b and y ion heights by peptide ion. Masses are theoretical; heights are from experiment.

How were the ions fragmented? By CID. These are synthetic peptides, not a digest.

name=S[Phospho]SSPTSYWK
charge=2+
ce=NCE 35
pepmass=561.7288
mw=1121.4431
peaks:
255.038/0.24 <b2>
333.192/0.18 <y2>
342.070/0.17 <b3>
342.671/0.03 <y5++>
391.198/0.07 <y6++>
434.714/0.22 <y7++>
439.122/0.01 <b4>
478.230/0.05 <y8++>
496.255/0.11 <y3>
540.170/0.13 <b5>
583.287/0.07 <y4>
627.202/0.03 <b6>
684.335/0.03 <y5>
781.388/1.00 <y6>
790.266/0.08 <b7>
868.420/0.14 <y7>
976.345/0.13 <b8>
END

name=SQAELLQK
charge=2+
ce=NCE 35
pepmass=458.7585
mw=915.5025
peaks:
147.113/0.03 <y1>
216.098/0.44 <b2>
275.171/0.04 <y2>
287.135/0.10 <b3>
388.255/0.06 <y3>
415.243/0.02 <y7++>
416.178/0.04 <b4>
501.340/0.08 <y4>
529.262/0.03 <b5>
630.382/0.20 <y5>
642.346/0.04 <b6>
701.419/1.00 <y6>
770.404/0.07 <b7>
END

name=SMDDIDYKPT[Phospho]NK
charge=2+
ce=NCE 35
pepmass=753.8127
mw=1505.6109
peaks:
219.080/0.03 <b2>
261.156/0.12 <y2>
334.107/0.09 <b3>
415.694/0.12 <y6++>
442.170/0.18 <y3>
449.134/0.31 <b4>
473.208/0.02 <y7++>
484.705/0.09 <b8++>
529.750/0.07 <y8++>
533.232/0.03 <b9++>
539.223/0.44 <y4>
562.218/0.31 <b5>
587.263/0.12 <y9++>
644.776/0.35 <y10++>
667.317/0.58 <y5>
677.245/0.72 <b6>
680.760/0.07 <b11++>
710.297/0.16 <y11++>
830.381/0.84 <y6>
840.308/0.61 <b7>
945.408/1.00 <y7>
968.403/0.35 <b8>
1058.492/0.21 <y8>
1065.456/0.03 <b9>
1173.519/0.05 <y9>
1246.470/0.04 <b10>
1288.546/0.09 <y10>
1360.513/0.06 <b11>
END

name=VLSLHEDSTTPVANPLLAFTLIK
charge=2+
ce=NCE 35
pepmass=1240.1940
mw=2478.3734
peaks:
474.329/0.04 <y4>
550.335/0.08 <b5>
621.397/0.07 <y5>
679.377/0.10 <b6>
692.434/0.10 <y6>
794.404/0.17 <b7>
805.518/0.05 <y7>
837.938/0.01 <b16++>
881.436/0.09 <b8>
894.481/0.03 <b17++>
918.602/0.01 <y8>
929.999/0.02 <b18++>
965.530/0.06 <y18++>
982.484/0.10 <b9>
1003.533/0.03 <b19++>
1015.655/0.27 <y9>
1034.060/0.24 <y19++>
1054.057/0.02 <b20++>
1083.532/0.30 <b10>
1090.602/0.06 <y20++>
1110.599/0.02 <b21++>
1129.698/0.15 <y10>
1134.118/0.10 <y21++>
1167.141/0.02 <b22++>
1180.584/0.02 <b11>
1190.660/0.04 <y22++>
1200.735/0.20 <y11>
1279.653/0.11 <b12>
1299.803/0.02 <y12>
1350.690/0.12 <b13>
1396.856/1.00 <y13>
1464.733/0.19 <b14>
1497.904/0.26 <y14>
1598.952/0.11 <y15>
1674.870/0.04 <b16>
1685.984/0.16 <y16>
1787.954/0.08 <b17>
1801.011/0.15 <y17>
1858.991/0.06 <b18>
1930.053/0.12 <y18>
END

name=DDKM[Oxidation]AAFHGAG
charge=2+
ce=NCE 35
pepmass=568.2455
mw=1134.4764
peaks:
204.098/0.01 <y3>
231.061/0.02 <b2>
324.637/0.02 <b6++>
341.157/0.16 <y4>
359.156/0.05 <b3>
389.171/0.01 <y8++>
398.171/0.01 <b7++>
453.219/0.49 <y9++>
466.700/0.31 <b8++>
488.225/0.28 <y5>
495.211/0.26 <b9++>
506.192/0.09 <b4>
510.732/1.00 <y10++>
530.729/0.97 <b10++>
559.262/0.90 <y6>
577.229/0.04 <b5>
630.299/0.18 <y7>
648.266/0.07 <b6>
777.335/0.25 <y8>
795.334/0.12 <b7>
905.430/0.02 <y9>
932.393/0.07 <b8>
END

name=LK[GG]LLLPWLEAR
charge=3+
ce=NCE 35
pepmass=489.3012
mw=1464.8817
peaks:
175.119/0.02 <y1>
244.645/0.02 <y4++>
246.156/0.23 <y2>
348.244/0.04 <b5++>
356.229/0.02 <b2>
375.199/0.14 <y3>
386.211/1.00 <y6++>
396.771/0.10 <b6++>
442.753/0.02 <y7++>
546.352/0.07 <b8++>
555.837/0.01 <y9++>
582.397/0.08 <b4>
610.874/0.03 <b9++>
674.362/0.08 <y5>
695.481/0.65 <b5>
771.415/0.10 <y6>
792.534/0.02 <b6>
978.614/0.03 <b7>
END

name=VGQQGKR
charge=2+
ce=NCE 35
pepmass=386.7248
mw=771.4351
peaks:
157.097/0.06 <b2>
175.119/0.30 <y1>
244.651/0.02 <y4++>
285.156/0.09 <b3>
299.669/0.48 <b6++>
303.214/0.06 <y2>
308.680/0.41 <y5++>
337.191/1.00 <y6++>
360.235/0.22 <y3>
413.214/0.06 <b4>
470.236/0.04 <b5>
488.294/0.30 <y4>
598.331/0.06 <b6>
616.353/0.09 <y5>
673.374/0.12 <y6>
END

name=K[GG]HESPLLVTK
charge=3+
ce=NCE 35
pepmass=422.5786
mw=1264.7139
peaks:
190.606/0.01 <b2++>
230.660/0.03 <y4++>
248.160/0.04 <y2>
255.127/0.02 <b3++>
298.643/0.07 <b4++>
335.729/0.15 <y6++>
347.229/0.16 <y3>
379.245/0.04 <y7++>
380.204/0.03 <b2>
403.711/1.00 <b6++>
460.313/0.25 <y4>
509.247/0.02 <b3>
512.295/0.16 <y9++>
560.311/0.02 <b9++>
573.397/0.02 <y5>
596.279/0.05 <b4>
670.450/0.07 <y6>
757.482/0.02 <y7>
806.416/0.02 <b6>
886.524/0.02 <y8>
END

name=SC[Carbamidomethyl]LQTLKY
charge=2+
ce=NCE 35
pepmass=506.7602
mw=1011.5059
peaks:
182.081/0.76 <y1>
248.070/0.23 <b2>
262.658/0.03 <y4++>
310.176/0.43 <y2>
361.154/0.12 <b3>
383.229/0.03 <y6++>
416.223/0.92 <b7++>
423.260/0.11 <y3>
463.244/0.09 <y7++>
489.213/0.60 <b4>
524.308/0.17 <y4>
590.260/0.15 <b5>
652.366/0.26 <y5>
703.344/0.64 <b6>
765.451/0.61 <y6>
831.439/1.00 <b7>
END

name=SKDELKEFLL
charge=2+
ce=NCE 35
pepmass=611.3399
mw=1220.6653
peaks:
216.134/0.14 <b2>
245.186/0.11 <y2>
331.161/0.09 <b3>
392.254/0.02 <y3>
415.716/0.02 <b7++>
460.204/0.11 <b4>
489.251/0.08 <b8++>
503.776/0.02 <y8++>
521.297/0.03 <y4>
545.793/1.00 <b9++>
567.824/0.06 <y9++>
573.288/0.46 <b5>
649.392/0.21 <y5>
701.383/0.16 <b6>
762.476/0.24 <y6>
830.425/0.11 <b7>
891.519/0.14 <y7>
977.494/0.23 <b8>
1006.546/0.45 <y8>
1090.578/0.12 <b9>
END

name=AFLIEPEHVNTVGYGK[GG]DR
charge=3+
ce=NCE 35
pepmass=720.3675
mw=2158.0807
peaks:
219.113/0.08 <b2>
290.146/0.01 <y2>
332.197/0.23 <b3>
376.688/0.02 <y5++>
405.199/0.07 <y6++>
445.281/0.09 <b4>
454.733/0.04 <y7++>
505.257/0.02 <y8++>
532.284/0.04 <y3>
562.278/0.03 <y9++>
574.324/0.13 <b5>
575.798/0.03 <b10++>
589.305/0.19 <y4>
611.812/0.02 <y10++>
626.322/0.11 <b11++>
671.376/0.03 <b6>
675.856/0.11 <b12++>
680.342/0.05 <y11++>
704.367/0.07 <b13++>
744.863/0.01 <y12++>
752.369/0.10 <y5>
785.899/0.05 <b14++>
793.390/1.00 <y13++>
800.419/0.01 <b7>
809.390/0.45 <y6>
814.409/0.02 <b15++>
857.911/0.54 <y14++>
908.458/0.05 <y7>
914.453/0.70 <y15++>
935.478/0.02 <b16++>
937.478/0.01 <b8>
970.995/0.50 <y16++>
992.992/0.03 <b17++>
1009.506/0.02 <y8>
1036.546/0.02 <b9>
1044.529/0.01 <y17++>
1123.549/0.02 <y9>
1150.589/0.02 <b10>
1251.637/0.01 <b11>
1350.705/0.03 <b12>
1407.727/0.01 <b13>
END

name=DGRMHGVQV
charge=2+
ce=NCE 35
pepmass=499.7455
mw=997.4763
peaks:
246.145/0.06 <y2>
299.132/0.02 <b5++>
327.642/0.02 <b6++>
329.157/0.03 <b3>
345.213/0.02 <y3>
377.177/0.08 <b7++>
402.235/0.03 <y4>
413.721/0.02 <y7++>
441.206/1.00 <b8++>
442.232/0.24 <y8++>
460.197/0.07 <b4>
539.294/0.03 <y5>
597.256/0.13 <b5>
654.278/0.05 <b6>
753.346/0.29 <b7>
881.405/0.03 <b8>
883.457/0.01 <y8>
END

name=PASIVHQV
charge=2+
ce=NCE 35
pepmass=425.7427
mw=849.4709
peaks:
169.097/0.37 <b2>
246.145/0.13 <y2>
256.129/0.11 <b3>
303.174/0.05 <b6++>
341.698/0.08 <y6++>
367.203/0.99 <b7++>
369.213/0.12 <b4>
383.204/0.26 <y3>
468.282/0.10 <b5>
482.272/0.28 <y4>
595.356/0.12 <y5>
605.341/0.32 <b6>
682.388/1.00 <y6>
733.399/0.02 <b7>
753.425/0.23 <y7>
END

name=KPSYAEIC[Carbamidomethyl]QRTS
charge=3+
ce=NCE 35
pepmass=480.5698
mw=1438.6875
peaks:
207.098/0.06 <y2>
226.155/0.03 <b2>
246.132/0.05 <y4++>
274.147/0.04 <b5++>
326.148/0.63 <y5++>
338.669/0.10 <b6++>
363.199/0.22 <y3>
382.690/0.46 <y6++>
395.211/0.29 <b7++>
447.211/0.04 <y7++>
491.257/0.89 <y4>
539.255/0.19 <b9++>
547.287/0.11 <b5>
564.261/0.02 <y9++>
607.777/0.02 <y10++>
617.306/0.26 <b10++>
651.288/1.00 <y5>
656.304/0.04 <y11++>
667.830/0.92 <b11++>
676.330/0.91 <b6>
764.372/0.10 <y6>
789.414/0.31 <b7>
949.445/0.04 <b8>
END